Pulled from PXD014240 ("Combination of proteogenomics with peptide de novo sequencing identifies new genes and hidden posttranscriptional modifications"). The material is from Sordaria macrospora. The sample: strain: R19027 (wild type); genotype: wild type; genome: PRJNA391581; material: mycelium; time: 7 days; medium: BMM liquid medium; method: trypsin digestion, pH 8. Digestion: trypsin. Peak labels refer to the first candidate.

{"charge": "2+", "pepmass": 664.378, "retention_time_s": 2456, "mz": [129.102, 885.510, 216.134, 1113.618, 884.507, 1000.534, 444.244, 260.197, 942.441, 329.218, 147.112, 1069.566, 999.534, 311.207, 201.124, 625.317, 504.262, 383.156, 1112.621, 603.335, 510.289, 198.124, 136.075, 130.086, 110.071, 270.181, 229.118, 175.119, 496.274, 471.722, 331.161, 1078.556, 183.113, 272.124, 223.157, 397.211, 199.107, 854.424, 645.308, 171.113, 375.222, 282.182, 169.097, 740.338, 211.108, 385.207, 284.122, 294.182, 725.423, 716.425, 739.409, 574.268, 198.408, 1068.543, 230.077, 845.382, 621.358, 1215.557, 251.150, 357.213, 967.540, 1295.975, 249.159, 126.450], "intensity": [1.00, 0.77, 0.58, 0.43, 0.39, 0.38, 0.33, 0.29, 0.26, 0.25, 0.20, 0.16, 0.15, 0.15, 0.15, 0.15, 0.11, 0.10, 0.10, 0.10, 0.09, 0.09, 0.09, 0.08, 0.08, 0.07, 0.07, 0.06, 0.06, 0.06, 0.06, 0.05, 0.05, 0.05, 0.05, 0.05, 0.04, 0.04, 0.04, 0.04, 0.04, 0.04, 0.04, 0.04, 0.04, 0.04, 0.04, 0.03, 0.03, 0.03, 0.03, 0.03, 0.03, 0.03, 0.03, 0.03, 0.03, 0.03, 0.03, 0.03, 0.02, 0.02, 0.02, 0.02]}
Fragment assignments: 147.112 y1+; 260.197 y2+; 375.222 y3+; 504.262 y4+; 603.335 y5+; 716.425 y6+; 884.507 y8+; 999.534 y9+; 1112.621 y10+; 216.134 b2+; 329.218 b3+; 444.244 b4+; 725.423 b7+; 1068.543 b10+; 129.102 y1-H2O+; 130.086 y1-NH3+; 357.213 y3-H2O+; 198.124 b2-H2O+; 199.107 b2-NH3+; 311.207 b3-H2O+; 282.182 int PAL; 284.122 int DPA; 510.289 int PALVE; 625.317 int PALVED
Interpretation: SKIDPALVEDIK - firm
Elemental formula: C59H102N14O20 | Calculated mass: 1326.7395 Da | Intensity explained: 54% | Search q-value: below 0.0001 | Source protein: acetyl-CoA C-acyltransferase (SMACR_03432, A0A8S8ZM99) | Location: 72-83 | Taxon: Sordaria macrospora | Order not fixed by the main ion series: S1-K2, P5-A6